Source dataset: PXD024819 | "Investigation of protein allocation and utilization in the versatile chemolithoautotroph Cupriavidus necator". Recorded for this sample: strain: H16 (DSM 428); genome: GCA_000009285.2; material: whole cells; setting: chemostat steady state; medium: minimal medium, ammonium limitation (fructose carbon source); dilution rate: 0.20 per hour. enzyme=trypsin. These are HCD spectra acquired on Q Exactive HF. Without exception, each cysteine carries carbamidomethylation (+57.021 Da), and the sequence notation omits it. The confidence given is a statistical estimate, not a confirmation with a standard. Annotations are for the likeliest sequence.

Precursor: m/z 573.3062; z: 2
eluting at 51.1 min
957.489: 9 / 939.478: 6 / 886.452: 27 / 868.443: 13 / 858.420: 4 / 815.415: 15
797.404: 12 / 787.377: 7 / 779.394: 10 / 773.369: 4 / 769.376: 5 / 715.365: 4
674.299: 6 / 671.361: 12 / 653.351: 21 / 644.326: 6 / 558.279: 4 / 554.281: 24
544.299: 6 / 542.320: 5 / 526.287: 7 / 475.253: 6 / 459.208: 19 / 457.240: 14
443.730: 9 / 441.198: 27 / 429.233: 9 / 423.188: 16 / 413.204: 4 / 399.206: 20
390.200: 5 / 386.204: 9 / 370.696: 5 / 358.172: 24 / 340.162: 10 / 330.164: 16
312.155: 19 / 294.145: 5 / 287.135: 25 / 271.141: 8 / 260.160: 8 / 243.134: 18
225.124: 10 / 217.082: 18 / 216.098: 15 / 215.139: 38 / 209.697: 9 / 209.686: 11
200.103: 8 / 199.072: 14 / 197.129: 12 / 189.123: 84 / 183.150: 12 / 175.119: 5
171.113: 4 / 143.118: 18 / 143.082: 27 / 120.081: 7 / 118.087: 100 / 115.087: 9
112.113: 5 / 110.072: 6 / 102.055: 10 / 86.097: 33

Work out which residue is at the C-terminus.
Valine, symbol V.

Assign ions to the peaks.
86.097 immonium L/I
102.055 a1
115.087 internal-AA-CO
118.087 y1
143.082 internal-AA
171.113 y2-H2O
189.123 y2
199.072 internal-SE-H2O
200.103 internal-GAA
215.139 a2
216.098 internal-SGA
217.082 internal-SE
225.124 b2-H2O
243.134 b2
260.160 y3
271.141 internal-GAAA
287.135 internal-SGAA
312.155 b3-H2O
330.164 b3
429.233 internal-SEIV
441.198 b4-H2O
457.240 y6-H2O
459.208 b4
475.253 y6
554.281 b5-H2O
653.351 b6-H2O
671.361 b6
797.404 b8-H2O
815.415 b8
868.443 b9-H2O
886.452 b9
939.478 b10-H2O
957.489 b10

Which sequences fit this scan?
ELSEIVSGAAAV 99%

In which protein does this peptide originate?
ATP synthase gamma chain (atpG, Q0K5M6), residues 280 to 291.

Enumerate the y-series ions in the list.
y1, y2, y3 and y6.

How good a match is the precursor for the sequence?
Expected m/z 573.3061; deviation +0.2 ppm.

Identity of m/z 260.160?
You are looking at y3 at m/z 260.160, which corresponds to the last 3 residues (AAV), charge 1+.